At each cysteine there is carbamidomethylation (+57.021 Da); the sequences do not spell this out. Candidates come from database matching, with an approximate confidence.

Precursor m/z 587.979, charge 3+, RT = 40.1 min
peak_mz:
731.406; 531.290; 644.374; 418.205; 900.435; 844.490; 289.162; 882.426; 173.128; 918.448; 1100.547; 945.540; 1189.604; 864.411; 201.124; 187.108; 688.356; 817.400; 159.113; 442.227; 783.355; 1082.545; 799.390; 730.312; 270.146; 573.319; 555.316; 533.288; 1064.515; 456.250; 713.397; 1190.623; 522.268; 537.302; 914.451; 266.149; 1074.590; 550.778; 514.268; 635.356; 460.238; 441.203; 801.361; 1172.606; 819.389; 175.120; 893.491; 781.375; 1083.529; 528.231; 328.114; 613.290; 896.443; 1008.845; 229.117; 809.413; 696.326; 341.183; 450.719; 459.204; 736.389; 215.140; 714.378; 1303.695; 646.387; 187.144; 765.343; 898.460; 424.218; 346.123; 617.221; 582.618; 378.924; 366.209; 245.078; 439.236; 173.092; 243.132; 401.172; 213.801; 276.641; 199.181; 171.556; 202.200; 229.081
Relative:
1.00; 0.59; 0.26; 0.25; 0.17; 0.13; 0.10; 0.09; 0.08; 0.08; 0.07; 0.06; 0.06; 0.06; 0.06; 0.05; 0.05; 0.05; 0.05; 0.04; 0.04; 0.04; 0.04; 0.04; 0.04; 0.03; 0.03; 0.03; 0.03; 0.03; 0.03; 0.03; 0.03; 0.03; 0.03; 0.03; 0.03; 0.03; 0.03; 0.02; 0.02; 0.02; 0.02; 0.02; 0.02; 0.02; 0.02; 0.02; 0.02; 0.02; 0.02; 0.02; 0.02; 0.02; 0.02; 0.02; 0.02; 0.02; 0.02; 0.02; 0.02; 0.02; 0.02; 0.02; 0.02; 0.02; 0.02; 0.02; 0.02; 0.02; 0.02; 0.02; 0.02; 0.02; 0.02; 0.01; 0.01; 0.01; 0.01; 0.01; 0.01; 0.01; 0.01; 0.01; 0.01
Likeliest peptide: VSTATLN[Deamidated]ETISIIQ[Deamidated]NR, fairly confident, 95%
Theoretical neutral mass: 1760.9156 Da
Bond coverage: 12 of 15
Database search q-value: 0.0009
Source protein: Protein translocase subunit SecD (secD, A0A0D8FXC6)
Protein positions: 51-66
Observed mass: 1760.915 Da
Marked peaks:
mz,ion
159.113,a2
173.092,int TA
173.128,int IS-28
175.120,y1
187.108,b2
187.144,int TL-28
201.124,int IS
215.140,int TL
229.117,int LN[Deamidated]
245.078,int N[Deamidated]E
266.149,y4^2
270.146,b3-18
289.162,y2
328.114,int N[Deamidated]ET-18
341.183,b4-18
346.123,int N[Deamidated]ET
366.209,y6^2
418.205,y3
442.227,b5-18
460.238,b5
514.268,y4-17
531.290,y4
555.316,b6-18
573.319,b6
644.374,y5
688.356,b7
713.397,y6-18
714.378,y6-17
731.406,y6
799.390,b8-18
817.400,b8
844.490,y7
900.435,b9-18
918.448,b9
945.540,y8
1074.590,y9
1100.547,b11-18
1189.604,y10

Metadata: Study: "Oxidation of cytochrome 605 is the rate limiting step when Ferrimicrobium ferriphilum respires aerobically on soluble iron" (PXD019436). Biological source: Ferrimicrobium acidiphilum DSM 19497. Sample conditions: strain: DSM 19497; material: cells. The enzyme used for digestion was trypsin. Instrument = Orbitrap Fusion; fragmentation = HCD.